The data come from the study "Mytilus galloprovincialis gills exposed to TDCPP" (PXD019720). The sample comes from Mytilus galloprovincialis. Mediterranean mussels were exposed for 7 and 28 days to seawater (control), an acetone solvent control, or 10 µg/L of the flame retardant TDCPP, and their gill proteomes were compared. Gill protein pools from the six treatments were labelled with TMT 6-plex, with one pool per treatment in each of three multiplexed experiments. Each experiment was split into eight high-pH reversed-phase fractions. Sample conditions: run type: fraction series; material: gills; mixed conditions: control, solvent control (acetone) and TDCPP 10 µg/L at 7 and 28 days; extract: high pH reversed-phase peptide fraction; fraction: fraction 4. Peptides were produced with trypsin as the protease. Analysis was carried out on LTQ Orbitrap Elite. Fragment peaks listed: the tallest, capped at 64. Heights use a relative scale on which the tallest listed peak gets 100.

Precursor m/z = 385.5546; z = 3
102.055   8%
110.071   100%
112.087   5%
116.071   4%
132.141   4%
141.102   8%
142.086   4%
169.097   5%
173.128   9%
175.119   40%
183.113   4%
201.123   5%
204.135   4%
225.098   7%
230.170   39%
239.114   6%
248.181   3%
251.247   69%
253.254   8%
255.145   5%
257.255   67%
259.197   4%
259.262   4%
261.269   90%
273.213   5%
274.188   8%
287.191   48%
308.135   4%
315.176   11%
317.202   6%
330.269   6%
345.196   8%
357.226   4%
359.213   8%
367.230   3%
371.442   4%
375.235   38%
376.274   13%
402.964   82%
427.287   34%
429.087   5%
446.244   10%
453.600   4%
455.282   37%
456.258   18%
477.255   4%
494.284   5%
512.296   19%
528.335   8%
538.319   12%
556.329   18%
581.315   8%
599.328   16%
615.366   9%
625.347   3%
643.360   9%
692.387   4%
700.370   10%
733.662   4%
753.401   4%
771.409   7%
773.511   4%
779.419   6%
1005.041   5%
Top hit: (tmt)-GPATSHTVR
Certainty: 0.99
Alternative assignments: none
Formula: C46[13C]4H84N15[15N]O15 | Precursor error: +1.1 ppm | Protein match: Fibronectin type-III domain-containing protein (MGAL_10B059173, A0A8B6HQB7) | Location: 244-252 | Observed mass: 1153.642 Da
Ion assignments:
175.119 y1
274.188 y2
375.235 y3
512.296 y4
599.328 y5
700.370 y6
771.409 y7
287.191 b1
455.282 b3
556.329 b4
643.360 b5
357.226 y3-H2O
494.284 y4-H2O
581.315 y5-H2O
753.401 y7-H2O
538.319 b4-H2O
625.347 b5-H2O
259.197 a1
427.287 a3
528.335 a4
615.366 a5
141.102 int PA-CO
169.097 int PA
173.128 int TV-CO
183.113 int TV-H2O
201.123 int TV
225.098 int SH
239.114 int HT
110.071 H immonium
112.087 R-NH3 immonium
230.170 cleaved tag